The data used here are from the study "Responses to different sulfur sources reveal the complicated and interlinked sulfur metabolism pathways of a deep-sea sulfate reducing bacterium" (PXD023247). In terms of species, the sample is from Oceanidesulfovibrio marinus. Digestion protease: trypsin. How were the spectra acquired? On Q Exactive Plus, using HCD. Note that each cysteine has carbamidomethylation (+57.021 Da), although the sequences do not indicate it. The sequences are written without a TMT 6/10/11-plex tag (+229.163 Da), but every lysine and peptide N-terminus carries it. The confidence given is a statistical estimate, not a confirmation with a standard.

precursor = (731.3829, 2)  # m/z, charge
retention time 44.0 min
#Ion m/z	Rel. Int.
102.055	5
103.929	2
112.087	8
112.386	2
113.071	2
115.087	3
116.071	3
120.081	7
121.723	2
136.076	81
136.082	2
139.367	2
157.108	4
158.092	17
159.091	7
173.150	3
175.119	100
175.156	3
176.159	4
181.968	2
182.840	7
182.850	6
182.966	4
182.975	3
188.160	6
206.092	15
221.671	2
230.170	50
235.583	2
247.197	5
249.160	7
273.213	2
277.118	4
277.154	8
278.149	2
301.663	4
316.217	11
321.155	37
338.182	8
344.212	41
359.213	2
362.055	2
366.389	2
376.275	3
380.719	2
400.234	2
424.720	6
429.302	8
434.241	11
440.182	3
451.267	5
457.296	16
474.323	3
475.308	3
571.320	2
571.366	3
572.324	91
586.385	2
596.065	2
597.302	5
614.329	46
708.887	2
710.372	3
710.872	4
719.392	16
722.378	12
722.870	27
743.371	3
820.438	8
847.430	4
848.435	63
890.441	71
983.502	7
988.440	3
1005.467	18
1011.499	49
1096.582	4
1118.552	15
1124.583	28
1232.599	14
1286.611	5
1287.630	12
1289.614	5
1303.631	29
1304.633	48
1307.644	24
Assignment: NLDFEYLYR [firm, 99%]
Modified residues: only the fixed ones
Chemical formula: C66[13C]4H101N14[15N]O19
Calculated monoisotopic mass: 1460.7503 Da
Explained intensity: 76%
Backbone bonds with an ion: 8 of 8
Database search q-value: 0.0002
Organism: Oceanidesulfovibrio marinus
Measured neutral mass: 1460.751 Da
Order not fixed by the main ion series: none
Fragment matches: 175.119 -> y1, 338.182 -> y2, 451.267 -> y3, 614.329 -> y4, 743.371 -> y5, 890.441 -> y6, 1005.467 -> y7, 1118.552 -> y8, 344.212 -> b1, 457.296 -> b2, 572.324 -> b3, 719.392 -> b4, 848.435 -> b5, 1011.499 -> b6, 1124.583 -> b7, 157.108 -> y1-H2O, 158.092 -> y1-NH3, 321.155 -> y2-NH3, 434.241 -> y3-NH3, 597.302 -> y4-NH3, 988.440 -> y7-NH3, 316.217 -> a1, 429.302 -> a2, 820.438 -> a5, 983.502 -> a6, 1096.582 -> a7, 722.378 -> p-H2O(2+), 722.870 -> p-NH3(2+), 249.160 -> internal YL-CO, 277.118 -> internal FE, 277.154 -> internal YL, 440.182 -> internal FEY, 102.055 -> imm E, 112.087 -> imm R-NH3, 120.081 -> imm F, 136.076 -> imm Y, 230.170 -> tag ion